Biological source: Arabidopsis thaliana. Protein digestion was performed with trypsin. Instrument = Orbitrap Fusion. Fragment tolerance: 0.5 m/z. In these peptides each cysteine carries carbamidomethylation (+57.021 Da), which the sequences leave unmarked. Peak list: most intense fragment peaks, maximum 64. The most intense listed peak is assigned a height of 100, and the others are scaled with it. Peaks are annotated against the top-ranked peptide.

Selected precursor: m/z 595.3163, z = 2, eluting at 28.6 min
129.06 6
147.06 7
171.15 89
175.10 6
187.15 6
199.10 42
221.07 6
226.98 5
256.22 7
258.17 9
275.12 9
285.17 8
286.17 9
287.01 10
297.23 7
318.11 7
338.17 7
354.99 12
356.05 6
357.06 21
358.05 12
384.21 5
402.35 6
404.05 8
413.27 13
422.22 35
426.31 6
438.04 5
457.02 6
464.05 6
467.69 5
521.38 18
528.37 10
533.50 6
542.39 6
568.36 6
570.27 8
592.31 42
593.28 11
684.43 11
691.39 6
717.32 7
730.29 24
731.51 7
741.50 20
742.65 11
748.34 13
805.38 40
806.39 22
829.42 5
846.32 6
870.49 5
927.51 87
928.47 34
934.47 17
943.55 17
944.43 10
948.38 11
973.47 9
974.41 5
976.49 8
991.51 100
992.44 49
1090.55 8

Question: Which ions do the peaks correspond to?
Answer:
| m/z | ion |
|---|---|
| 129.06 | y1-18 |
| 147.06 | y1 |
| 171.15 | a2 |
| 199.10 | b2 |
| 256.22 | b3 |
| 258.17 | y2-17 |
| 275.12 | y2 |
| 422.22 | y3 |
| 467.69 | y9(2+) |
| 521.38 | y4 |
| 592.31 | y5 |
| 593.28 | y5 M+1 |
| 691.39 | y6 |
| 748.34 | y7 |
| 805.38 | y8 |
| 806.39 | y8 M+1 |
| 934.47 | y9 |
| 973.47 | y10-18 |
| 991.51 | y10 |
| 992.44 | y10 M+1 |
| 1090.55 | y11 |

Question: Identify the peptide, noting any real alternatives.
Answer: VVGEGGVAVM(ox)QK [firm]

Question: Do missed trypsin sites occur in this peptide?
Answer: None present.

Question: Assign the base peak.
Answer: You are looking at y10 at m/z 991.51, which corresponds to the last 10 residues (GEGGVAVMQK), charge 1+.

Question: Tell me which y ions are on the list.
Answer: y1, y2, y3, y4, y5, y6, y7, y8, y9, y10 and y11.

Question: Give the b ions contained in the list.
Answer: b2 and b3.